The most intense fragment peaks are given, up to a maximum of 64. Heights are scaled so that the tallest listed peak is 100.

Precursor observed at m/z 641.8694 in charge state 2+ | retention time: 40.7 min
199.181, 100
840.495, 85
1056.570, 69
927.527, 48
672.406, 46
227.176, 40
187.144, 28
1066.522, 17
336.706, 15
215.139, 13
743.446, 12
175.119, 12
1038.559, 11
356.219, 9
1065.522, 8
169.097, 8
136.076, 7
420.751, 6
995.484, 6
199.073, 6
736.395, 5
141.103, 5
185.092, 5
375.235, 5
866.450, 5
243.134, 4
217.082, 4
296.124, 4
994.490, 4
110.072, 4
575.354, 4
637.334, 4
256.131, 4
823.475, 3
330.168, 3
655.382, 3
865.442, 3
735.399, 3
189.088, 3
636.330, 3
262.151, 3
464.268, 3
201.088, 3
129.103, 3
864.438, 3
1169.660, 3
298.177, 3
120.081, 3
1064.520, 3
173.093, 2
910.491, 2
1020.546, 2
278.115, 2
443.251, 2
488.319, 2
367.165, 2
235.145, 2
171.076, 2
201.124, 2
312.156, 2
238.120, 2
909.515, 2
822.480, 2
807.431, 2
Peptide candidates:
* LIESPAPSIISR: very strong
Mods: none
Elemental formula: C57H99N15O18
Explained intensity: 81%
Cleavages seen: 11 of 11
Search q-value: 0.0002
Residues the ladder does not order: none
What each peak is: 141.103 is int. PA-CO, 169.097 is int. PA, 175.119 is y1, 185.092 is int. SP, 189.088 is int. ES-CO, 199.073 is int. ES-H2O, 199.181 is a2, 201.124 is int. SI, 215.139 is int. IE-CO, 217.082 is int. ES, 227.176 is b2, 238.120 is int. SPA-H2O, 243.134 is int. IE, 256.131 is int. SPA, 262.151 is y2, 298.177 is int. PSI, 312.156 is int. IES-H2O, 330.168 is int. IES, 336.706 is y6++, 356.219 is b3, 375.235 is y3, 420.751 is y8++, 443.251 is b4, 464.268 is y9++, 488.319 is y4, 575.354 is y5, 655.382 is y6-NH3, 672.406 is y6, 743.446 is y7, 822.480 is y8-H2O, 823.475 is y8-NH3, 840.495 is y8, 909.515 is y9-H2O, 927.527 is y9, 1038.559 is y10-H2O, 1056.570 is y10, 1169.660 is y11

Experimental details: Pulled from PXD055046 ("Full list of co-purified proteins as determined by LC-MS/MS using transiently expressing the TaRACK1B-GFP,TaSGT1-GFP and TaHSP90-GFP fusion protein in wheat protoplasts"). Derived from Triticum aestivum. Sample conditions: material: protoplasts; genotype: transient expression of TaSGT1-GFP; treatment: bait TaSGT1-GFP; time: 16 h after transfection; extract: immunoprecipitation eluate. The proteins were cleaved with trypsin. The spectra were recorded with HCD fragmentation.